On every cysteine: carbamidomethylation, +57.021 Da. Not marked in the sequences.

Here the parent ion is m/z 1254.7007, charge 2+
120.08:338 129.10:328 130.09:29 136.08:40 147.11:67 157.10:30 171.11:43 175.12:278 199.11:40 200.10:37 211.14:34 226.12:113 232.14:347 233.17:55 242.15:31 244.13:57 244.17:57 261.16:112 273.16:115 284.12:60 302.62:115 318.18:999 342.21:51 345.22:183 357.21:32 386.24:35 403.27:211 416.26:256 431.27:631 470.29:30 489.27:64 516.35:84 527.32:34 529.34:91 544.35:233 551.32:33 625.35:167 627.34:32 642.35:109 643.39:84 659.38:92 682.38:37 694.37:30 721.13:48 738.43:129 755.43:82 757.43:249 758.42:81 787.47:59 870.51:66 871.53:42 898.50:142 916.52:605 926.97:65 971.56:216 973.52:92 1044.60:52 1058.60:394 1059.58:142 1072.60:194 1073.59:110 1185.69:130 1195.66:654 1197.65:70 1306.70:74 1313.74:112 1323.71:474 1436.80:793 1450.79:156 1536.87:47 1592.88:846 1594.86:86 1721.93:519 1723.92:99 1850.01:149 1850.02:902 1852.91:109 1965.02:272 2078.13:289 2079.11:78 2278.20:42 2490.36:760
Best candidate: GLFIIDKEGVIQHSTINNLAIGR (99%)
Monoisotopic mass: 2507.3860 Da; Intensity explained: 76%; Taxon: Brachypodium distachyon; Stretches of unproven order: G1-L2
Peak assignments: 175.12 -> y1, 232.14 -> y2, 345.22 -> y3, 416.26 -> y4, 529.34 -> y5, 643.39 -> y6, 757.43 -> y7, 870.51 -> y8, 971.56 -> y9, 1058.60 -> y10, 1195.66 -> y11, 1323.71 -> y12, 1436.80 -> y13, 1592.88 -> y15, 1721.93 -> y16, 1850.02 -> y17, 2078.13 -> y19, 171.11 -> b2, 318.18 -> b3, 431.27 -> b4, 544.35 -> b5, 659.38 -> b6, 787.47 -> b7, 916.52 -> b8, 973.52 -> b9, 1072.60 -> b10, 1185.69 -> b11, 1313.74 -> b12, 1450.79 -> b13, 1306.70 -> y12-NH3, 898.50 -> b8-H2O, 1073.59 -> b20-H2O^2, 403.27 -> a4, 516.35 -> a5, 129.10 -> internal-GV-CO, 157.10 -> internal-GV, 233.17 -> internal-LF-CO, 242.15 -> internal-IQ, 244.13 -> internal-DK, 261.16 -> internal-LF, 357.21 -> internal-IDK, 489.27 -> internal-FIID, 120.08 -> immonium F

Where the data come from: organism=Brachypodium distachyon. enzyme=trypsin. Instrument for these spectra: Q Exactive HF. Processing: isotope clusters collapsed and converted to charge 1; other peaks left as measured.